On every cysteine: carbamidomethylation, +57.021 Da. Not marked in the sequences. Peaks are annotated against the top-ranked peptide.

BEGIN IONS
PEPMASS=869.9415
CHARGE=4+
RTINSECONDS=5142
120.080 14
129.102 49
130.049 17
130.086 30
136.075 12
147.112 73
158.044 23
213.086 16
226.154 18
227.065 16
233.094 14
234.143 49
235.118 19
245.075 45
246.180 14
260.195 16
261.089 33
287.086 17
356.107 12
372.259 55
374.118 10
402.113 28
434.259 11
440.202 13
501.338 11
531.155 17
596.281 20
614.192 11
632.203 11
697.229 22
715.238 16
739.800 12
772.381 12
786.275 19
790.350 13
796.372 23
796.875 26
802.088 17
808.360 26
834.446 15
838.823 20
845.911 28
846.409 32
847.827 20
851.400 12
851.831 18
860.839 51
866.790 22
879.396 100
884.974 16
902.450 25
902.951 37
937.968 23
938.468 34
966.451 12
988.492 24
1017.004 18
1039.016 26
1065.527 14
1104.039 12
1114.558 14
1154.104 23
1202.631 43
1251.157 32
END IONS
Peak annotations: 147.112 y1, 372.259 y3, 884.974 y15++, 1154.104 y20++, 1202.631 y21++, 802.088 y21+++, 1251.157 y22++, 834.446 y22+++, 866.790 y23+++, 235.118 b2, 596.281 b5, 808.360 b7, 879.396 b8, 440.202 b8++, 129.102 y1-H2O, 130.086 y1-NH3, 790.350 b7-H2O, 845.911 b16-H2O++, 846.409 b16-NH3++, 851.400 a8, 120.080 F immonium
Proposed peptide: HPFDVPDAPPPPNIVDVRHDSVSLTWTDPKK (confidence 90%)
Mods: none
Theoretical neutral mass: 3475.7525 Da
Precursor mass error: -4.5 ppm
Matched intensity: 43%
Bonds covered: 10 of 30
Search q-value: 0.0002
From protein: Titin (Ttn, A2ASS6)
Residues: 21960-21990
Residues whose order the peaks leave open: H1-P2, F3-V5, P6-D7, P12-D16, V17-D28, P29-K30

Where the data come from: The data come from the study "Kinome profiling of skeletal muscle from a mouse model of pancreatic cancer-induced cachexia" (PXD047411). This sample is of Mus musculus origin. Sample details: strain: C57BL/6J; material: quadriceps muscle; extract: multiplexed kinase inhibitor bead enrichment. The protease used was trypsin. Fragmentation was carried out by HCD, with Q Exactive HF as the instrument.